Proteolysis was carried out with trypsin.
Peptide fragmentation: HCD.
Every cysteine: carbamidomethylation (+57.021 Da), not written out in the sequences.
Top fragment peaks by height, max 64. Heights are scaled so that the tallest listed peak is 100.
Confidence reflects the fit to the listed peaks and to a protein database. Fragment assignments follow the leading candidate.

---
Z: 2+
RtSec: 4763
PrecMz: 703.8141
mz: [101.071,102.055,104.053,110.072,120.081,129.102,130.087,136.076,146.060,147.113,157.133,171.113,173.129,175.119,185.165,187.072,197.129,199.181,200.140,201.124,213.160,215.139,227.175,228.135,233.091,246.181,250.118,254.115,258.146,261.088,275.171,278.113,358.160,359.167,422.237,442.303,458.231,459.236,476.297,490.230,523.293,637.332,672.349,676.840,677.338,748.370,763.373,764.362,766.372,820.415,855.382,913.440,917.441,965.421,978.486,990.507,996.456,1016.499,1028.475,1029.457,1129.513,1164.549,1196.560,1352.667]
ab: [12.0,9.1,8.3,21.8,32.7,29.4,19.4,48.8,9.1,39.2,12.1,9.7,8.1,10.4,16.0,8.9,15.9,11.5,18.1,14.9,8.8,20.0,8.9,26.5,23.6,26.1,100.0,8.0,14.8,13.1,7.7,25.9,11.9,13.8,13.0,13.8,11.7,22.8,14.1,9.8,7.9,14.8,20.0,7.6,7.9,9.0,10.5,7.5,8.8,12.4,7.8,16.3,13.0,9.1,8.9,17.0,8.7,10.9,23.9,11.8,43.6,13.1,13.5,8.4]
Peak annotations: 250.118 a2 | 136.076 immonium Y | 1129.513 y9 | 147.113 y1 | 120.081 immonium F | 129.102 y1-18 | 278.113 b2 | 1028.475 y8 | 130.087 y1-17 | 913.440 y7 | 637.332 y5 | 258.146 y2-17 | 261.088 b2-17 | 422.237 y3 | 101.071 immonium Q | 102.055 immonium E | 748.370 y6-18 | 766.372 y6 | 523.293 y4 | 275.171 y2
Proposed sequence: NYTDFENTFQK
Probability: 99%
Modified residues: none; Formula: C63H87N15O22; Precursor error: -1.0 ppm; Matched intensity: 46%; Bond coverage: 9 of 10; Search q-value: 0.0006; Neutral mass: 1405.614 Da; Termini: one end was not made by the enzyme